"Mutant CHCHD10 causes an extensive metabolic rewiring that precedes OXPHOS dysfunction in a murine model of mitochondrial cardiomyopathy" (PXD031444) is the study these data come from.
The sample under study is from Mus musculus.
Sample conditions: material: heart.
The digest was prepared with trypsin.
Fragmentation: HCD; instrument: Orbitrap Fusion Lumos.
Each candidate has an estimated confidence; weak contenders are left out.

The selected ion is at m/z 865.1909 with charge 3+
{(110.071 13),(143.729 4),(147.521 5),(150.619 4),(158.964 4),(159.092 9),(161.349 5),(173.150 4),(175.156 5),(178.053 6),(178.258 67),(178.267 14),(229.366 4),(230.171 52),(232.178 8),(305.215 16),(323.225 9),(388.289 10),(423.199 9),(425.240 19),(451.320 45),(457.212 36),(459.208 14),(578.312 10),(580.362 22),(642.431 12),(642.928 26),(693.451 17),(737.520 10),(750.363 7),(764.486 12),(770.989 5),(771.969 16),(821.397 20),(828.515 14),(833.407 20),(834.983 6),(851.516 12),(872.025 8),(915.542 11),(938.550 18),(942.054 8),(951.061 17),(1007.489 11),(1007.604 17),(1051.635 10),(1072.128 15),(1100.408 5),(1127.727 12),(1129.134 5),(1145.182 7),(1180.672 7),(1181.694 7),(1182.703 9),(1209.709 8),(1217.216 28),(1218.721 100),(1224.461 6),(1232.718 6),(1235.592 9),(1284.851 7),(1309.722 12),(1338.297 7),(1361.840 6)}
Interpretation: [TMTpro]-K[TMTpro]K[TMTpro]DEELSSALEK[TMTpro]
Reliability: confident
Elemental formula: C90[13C]28H201N19[15N]8O35
Theoretical neutral mass: 2592.5481 Da
Precursor mass error: +1.1 ppm
Matched intensity: 36%
Bond coverage: 10 of 11
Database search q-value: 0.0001
Protein's organism: Mus musculus
Neutral mass: 2592.551 Da
Fragment annotation:
451.320: y1
642.928: b3²⁺
580.362: y2
938.550: y6
951.061: b9²⁺
1007.604: b10²⁺
693.451: y3
305.215: tag ion
771.969: b5²⁺
1072.128: b11²⁺
828.515: b6²⁺
459.208: EELS internal
851.516: y5
1309.722: y9
764.486: y4
915.542: b8²⁺
1051.635: y7
737.520: b1
942.054: b9-H2O²⁺
872.025: b7²⁺
1180.672: y8
1284.851: b3